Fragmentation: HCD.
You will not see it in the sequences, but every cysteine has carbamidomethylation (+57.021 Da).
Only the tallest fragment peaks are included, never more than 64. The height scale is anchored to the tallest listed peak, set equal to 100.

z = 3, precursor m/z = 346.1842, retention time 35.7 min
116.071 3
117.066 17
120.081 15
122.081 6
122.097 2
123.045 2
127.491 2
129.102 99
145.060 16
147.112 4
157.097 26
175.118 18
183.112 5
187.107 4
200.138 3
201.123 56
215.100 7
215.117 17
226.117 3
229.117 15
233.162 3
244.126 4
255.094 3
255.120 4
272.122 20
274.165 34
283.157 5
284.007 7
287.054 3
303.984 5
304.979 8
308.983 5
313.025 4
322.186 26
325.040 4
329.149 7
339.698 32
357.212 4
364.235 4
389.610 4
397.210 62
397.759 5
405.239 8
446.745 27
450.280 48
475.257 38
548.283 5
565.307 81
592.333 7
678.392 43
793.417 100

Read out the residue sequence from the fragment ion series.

For precursor m/z 346.1842 and charge 3+: neutral mass 1035.531 Da.

y ladder, read from the C-terminal end, beginning with water plus a proton (19.018):
y1 175.118: +156.100 = R
y2 322.186: +147.068 = F
y3 450.280: +128.094 = K
y4 565.307: +115.027 = D
y5 678.392: +113.085 = L/I
y6 793.417: +115.025 = D
Between the last y ion and the whole peptide (MH+): 243.12 = a gap (could be D + K, or R + S, in either order)

In the b series, reading runs from the N-terminus and begins at a proton (1.007):
b2 145.060: +144.053 = a gap (could be G + S, in either order)
b3 244.126: +99.066 = V

The steps fix [gap 144.053]VDLDKFR, where a mass stands for residues that they leave open. Any L could be I.

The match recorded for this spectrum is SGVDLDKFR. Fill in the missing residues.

SG accounts for the 144.053 gap (calc. 144.053).
Total: 1035.535 Da calculated, 1035.531 Da from the precursor.

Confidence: 99%
Peak identities:
- 793.417: y6
- 129.102: internal-GV-CO
- 565.307: y4
- 397.210: y6++
- 201.123: internal-DL-CO
- 450.280: y3
- 678.392: y5
- 475.257: y8++
- 339.698: y5++
- 446.745: y7++
- 157.097: internal-GV
- 322.186: y2
- 272.122: internal-GVD
- 175.118: y1
- 117.066: a2
- 145.060: b2
- 120.081: immonium F
- 229.117: internal-DL
- 215.100: internal-VD
- 548.283: y4-NH3
- 283.157: y4++
- 244.126: b3
- 357.212: internal-LDK
- 187.107: internal-VD-CO
- 226.117: b3-H2O